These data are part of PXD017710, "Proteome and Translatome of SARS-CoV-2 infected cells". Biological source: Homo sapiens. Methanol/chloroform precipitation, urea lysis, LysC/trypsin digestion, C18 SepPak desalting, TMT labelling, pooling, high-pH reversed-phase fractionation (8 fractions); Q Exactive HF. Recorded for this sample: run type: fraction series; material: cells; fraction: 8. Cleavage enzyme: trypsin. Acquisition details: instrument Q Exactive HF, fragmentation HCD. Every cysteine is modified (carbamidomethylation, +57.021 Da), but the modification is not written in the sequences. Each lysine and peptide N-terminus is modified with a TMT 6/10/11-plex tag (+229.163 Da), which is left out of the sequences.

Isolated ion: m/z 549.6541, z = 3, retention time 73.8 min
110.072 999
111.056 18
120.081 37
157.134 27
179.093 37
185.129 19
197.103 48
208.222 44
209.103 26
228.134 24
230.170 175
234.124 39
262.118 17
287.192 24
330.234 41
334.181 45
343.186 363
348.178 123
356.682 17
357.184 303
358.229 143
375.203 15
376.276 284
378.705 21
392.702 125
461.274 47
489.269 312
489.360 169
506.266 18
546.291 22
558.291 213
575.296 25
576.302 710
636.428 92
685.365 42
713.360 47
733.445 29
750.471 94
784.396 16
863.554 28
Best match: GAMSHALNFIK (99%)
Modified residues: only the fixed ones | Elemental formula: C69[13C]8H125N17[15N]2O18S | Neutral mass: 1645.940 Da | Residues the ladder does not order: none
Fragment matches: {"H immonium": 110.07, "F immonium": 120.08, "int. AL-CO": 157.13, "int. AL": 185.13, "int. HA": 209.10, "int. LN": 228.13, "tag ion": 230.17, "int. NF-CO": 234.12, "int. NF": 262.12, "b1": 287.19, "a2": 330.23, "b5-H2O 2+": 348.18, "b5 2+": 357.18, "b2": 358.23, "int. LNF": 375.20, "y1": 376.28, "b6 2+": 392.70, "a3": 461.27, "b3": 489.27, "y2": 489.36, "b8 2+": 506.27, "b4-H2O": 558.29, "b4": 576.30, "y3": 636.43, "a5": 685.37, "b5": 713.36, "y4-NH3": 733.45, "y4": 750.47, "b6": 784.40, "y5": 863.55}